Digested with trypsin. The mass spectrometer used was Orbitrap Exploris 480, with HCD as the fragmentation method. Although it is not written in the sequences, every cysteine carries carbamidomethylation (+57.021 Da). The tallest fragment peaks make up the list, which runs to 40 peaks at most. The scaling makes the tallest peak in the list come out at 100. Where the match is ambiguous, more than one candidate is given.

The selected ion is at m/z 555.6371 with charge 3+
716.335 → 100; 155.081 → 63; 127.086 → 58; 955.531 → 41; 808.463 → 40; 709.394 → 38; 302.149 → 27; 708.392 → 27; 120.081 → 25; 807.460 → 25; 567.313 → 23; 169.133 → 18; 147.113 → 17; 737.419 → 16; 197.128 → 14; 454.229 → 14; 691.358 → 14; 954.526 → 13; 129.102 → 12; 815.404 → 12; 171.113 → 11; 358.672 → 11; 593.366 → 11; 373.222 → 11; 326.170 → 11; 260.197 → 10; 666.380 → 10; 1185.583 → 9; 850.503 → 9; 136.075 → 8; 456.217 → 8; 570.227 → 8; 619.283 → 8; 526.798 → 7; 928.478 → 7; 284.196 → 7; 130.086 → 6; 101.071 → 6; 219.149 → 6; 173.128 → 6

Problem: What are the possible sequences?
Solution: LGIPVEQLVPYGHDK
Confidence: almost certain

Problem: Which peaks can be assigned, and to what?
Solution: 147.113 [y1]; 456.217 [y4]; 619.283 [y5]; 716.335 [y6]; 358.672 [y6 2+]; 815.404 [y7]; 1185.583 [y10]; 691.358 [y12 2+]; 171.113 [b2]; 284.196 [b3]; 737.419 [b7]; 850.503 [b8]; 129.102 [y1-H2O]; 130.086 [y1-NH3]; 326.170 [int PVE]; 454.229 [int PVEQ]; 567.313 [int PVEQL]; 570.227 [int PYGHD]; 666.380 [int PVEQLV]; 101.071 [imm. Q]; 136.075 [imm. Y]
Probable second peptide in the scan: GPFVDGYLLK (2+, m/z 554.80): 155.081 [b2]; 260.197 [y2]; 302.149 [b3]; 593.366 [y5]; 708.392 [y6]; 807.460 [y7]; 954.526 [y8]